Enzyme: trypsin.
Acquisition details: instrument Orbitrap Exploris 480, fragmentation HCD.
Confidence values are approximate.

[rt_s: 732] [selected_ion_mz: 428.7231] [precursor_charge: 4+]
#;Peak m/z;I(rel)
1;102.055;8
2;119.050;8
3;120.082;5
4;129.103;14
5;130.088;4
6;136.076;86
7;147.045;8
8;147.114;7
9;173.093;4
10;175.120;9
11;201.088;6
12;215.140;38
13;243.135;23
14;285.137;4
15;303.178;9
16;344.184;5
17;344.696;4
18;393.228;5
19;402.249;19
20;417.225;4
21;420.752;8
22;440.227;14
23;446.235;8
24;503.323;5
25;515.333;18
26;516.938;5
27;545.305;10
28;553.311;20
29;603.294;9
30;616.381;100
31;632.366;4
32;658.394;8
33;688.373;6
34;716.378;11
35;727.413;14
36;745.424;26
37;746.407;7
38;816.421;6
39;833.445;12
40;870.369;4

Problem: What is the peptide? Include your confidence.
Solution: YGRPEIYSNEDKIK, probability 0.99

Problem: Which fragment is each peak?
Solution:
* 102.06 = imm E
* 129.10 = y1-18
* 130.09 = y1-17
* 136.08 = imm Y
* 147.11 = y1
* 417.23 = y7^2+
* 440.23 = b7^2+
* 503.32 = y4
* 516.94 = y13^3+
* 603.29 = b5
* 632.37 = y5
* 716.38 = b6
* 746.41 = y6
* 816.42 = y7-17
* 833.45 = y7